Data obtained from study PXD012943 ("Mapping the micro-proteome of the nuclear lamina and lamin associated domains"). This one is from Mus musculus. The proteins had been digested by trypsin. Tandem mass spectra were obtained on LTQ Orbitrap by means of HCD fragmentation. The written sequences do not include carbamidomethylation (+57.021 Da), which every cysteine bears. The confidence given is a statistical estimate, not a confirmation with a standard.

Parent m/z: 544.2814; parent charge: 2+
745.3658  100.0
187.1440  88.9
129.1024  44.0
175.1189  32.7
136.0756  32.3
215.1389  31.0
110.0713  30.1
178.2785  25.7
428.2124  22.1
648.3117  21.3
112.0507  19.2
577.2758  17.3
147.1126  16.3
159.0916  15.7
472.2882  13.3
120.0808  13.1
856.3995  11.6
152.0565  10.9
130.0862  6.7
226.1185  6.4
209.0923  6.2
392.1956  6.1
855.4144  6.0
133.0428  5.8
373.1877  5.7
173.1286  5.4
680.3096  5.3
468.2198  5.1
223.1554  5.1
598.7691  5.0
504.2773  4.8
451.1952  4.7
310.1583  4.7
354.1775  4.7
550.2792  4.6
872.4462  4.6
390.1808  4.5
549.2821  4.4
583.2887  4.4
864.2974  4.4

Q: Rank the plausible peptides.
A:
1. TLQPAGQNMK, 0.99

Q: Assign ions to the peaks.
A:
y1-H2O	129.1024
y1-NH3	130.0862
y1	147.1126
a2	187.1440
b2	215.1389
int(QP)	226.1185
int(QPAG)	354.1775
y7^2	373.1877
y3	392.1956
int(PAGQN)	468.2198
y5	577.2758
y6	648.3117
y7	745.3658
y8-NH3	856.3995

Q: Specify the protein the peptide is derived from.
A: Chromatin assembly factor 1 subunit B (Chaf1b, Q9D0N7), residues 475 to 484.

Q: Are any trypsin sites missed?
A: No.